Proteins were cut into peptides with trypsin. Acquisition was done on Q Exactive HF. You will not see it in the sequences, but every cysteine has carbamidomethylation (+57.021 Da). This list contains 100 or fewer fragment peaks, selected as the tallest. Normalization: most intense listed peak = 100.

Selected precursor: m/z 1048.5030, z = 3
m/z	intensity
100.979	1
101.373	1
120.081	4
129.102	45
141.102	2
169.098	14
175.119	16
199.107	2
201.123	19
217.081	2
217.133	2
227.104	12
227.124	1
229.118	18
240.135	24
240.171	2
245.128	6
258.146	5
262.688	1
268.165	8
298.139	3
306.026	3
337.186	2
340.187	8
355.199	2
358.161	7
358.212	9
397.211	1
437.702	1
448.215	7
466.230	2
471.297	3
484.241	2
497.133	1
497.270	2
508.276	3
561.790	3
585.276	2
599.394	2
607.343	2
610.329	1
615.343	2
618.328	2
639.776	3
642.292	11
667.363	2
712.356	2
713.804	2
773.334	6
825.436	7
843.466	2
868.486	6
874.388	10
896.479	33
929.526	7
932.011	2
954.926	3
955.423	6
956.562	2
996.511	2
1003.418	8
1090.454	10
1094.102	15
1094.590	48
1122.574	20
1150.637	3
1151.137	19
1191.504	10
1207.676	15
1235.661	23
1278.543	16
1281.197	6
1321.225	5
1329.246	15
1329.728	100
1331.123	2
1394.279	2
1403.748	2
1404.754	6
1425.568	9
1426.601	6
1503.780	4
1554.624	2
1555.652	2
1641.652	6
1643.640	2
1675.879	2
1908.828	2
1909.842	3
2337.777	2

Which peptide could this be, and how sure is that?
FRFNFLAPELPAVSEFSTSETMGHSADR, probability 99%

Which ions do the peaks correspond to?
120.081: F immonium | 175.119: y1 | 240.135: internal AVS-H2O | 258.146: internal AVS | 268.165: internal PAV | 298.139: internal APE | 340.187: internal PEL | 355.199: internal PAVS | 437.702: y8++ | 448.215: y4 | 484.241: internal PAVSE | 497.270: b8++ | 508.276: internal PELPA | 561.790: b9++ | 585.276: y5 | 607.343: internal PELPAV | 618.328: b10++ | 639.776: y12++ | 642.292: y6 | 712.356: b5 | 773.334: y7 | 825.436: b6 | 868.486: a7 | 874.388: y8 | 896.479: b7 | 954.926: y18++ | 955.423: y18++ iso1 | 1003.418: y9 | 1090.454: y10 | 1122.574: b9 | 1191.504: y11 | 1235.661: b10 | 1278.543: y12 | 1403.748: b12 | 1554.624: y14 | 1641.652: y15 | 1908.828: y18 | 1909.842: y18 iso1

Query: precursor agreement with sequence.
m/z calculated: 1048.5012. Resulting error: +1.7 ppm.